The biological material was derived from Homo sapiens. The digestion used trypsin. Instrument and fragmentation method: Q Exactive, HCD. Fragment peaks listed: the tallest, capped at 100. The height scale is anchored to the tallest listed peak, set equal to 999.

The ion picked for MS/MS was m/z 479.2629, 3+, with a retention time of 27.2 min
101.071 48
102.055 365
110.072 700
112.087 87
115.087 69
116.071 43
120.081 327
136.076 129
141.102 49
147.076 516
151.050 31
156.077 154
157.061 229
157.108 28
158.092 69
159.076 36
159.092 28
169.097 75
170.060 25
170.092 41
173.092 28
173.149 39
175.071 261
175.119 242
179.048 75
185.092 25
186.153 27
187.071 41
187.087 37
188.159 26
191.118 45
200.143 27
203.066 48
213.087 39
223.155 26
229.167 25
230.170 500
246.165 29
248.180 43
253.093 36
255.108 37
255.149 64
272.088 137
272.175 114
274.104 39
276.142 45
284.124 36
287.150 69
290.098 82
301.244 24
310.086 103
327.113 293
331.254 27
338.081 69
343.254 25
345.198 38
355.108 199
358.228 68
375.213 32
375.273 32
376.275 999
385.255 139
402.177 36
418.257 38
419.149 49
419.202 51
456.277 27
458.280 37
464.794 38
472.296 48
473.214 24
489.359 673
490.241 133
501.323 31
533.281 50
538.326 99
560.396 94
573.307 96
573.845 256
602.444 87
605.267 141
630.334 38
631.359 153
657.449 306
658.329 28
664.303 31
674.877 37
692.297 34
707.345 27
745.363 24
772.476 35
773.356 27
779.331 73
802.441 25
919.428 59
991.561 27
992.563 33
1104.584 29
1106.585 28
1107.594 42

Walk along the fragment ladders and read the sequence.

The neutral mass calculated from the precursor m/z 479.2629 and charge 3+ is 1434.767 Da.

With water plus a proton (19.018) as the starting point, the y ladder from the C-terminus reads:
y1 376.275: +357.257 = K(+229.16)
y2 489.359: +113.084 = L/I
y3 560.396: +71.037 = A
y4 657.449: +97.053 = P
y5 772.476: +115.027 = D
Last y -> MH+ (whole peptide): 663.30 = residues not identified by this step

Series: b; read from: N-terminus; start: a proton (1.007):
b2 175.071: +174.064 = possibly S + S
b3 290.098: +115.027 = D
b? 664.303: +374.205 = residues not identified by this step
b? 779.331: +115.028 = D

Result: <gap 174.064>D<gap 374.205>DPALK(tmt), incomplete where a mass is shown. I and L are not distinguished.

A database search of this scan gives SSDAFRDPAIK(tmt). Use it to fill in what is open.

The gap of 174.064 is SS, calculated 174.064.
The gap of 374.205 is AFR, calculated 374.207.
Peptide mass: 1434.767 Da (calculated).

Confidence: 0.99
Ion assignments: 376.28 y1, 489.36 y2, 560.40 y3, 657.45 y4, 772.48 y5, 464.79 y6++, 538.33 y7++, 573.85 y8++, 631.36 y9++, 674.88 y10++, 175.07 b2, 290.10 b3, 664.30 b6, 779.33 b7, 456.28 y6-NH3++, 157.06 b2-H2O, 272.09 b3-H2O, 147.08 a2, 141.10 PA-CO internal, 159.08 DA-CO internal, 169.10 PA internal, 185.09 DP-CO internal, 187.07 DA internal, 203.07 SD internal, 213.09 DP internal, 274.10 SDA internal, 284.12 DPA internal, 375.21 AFR internal, 419.20 FRD internal, 490.24 DAFR internal, 112.09 imm. R-NH3, 120.08 imm. F, 230.17 tag ion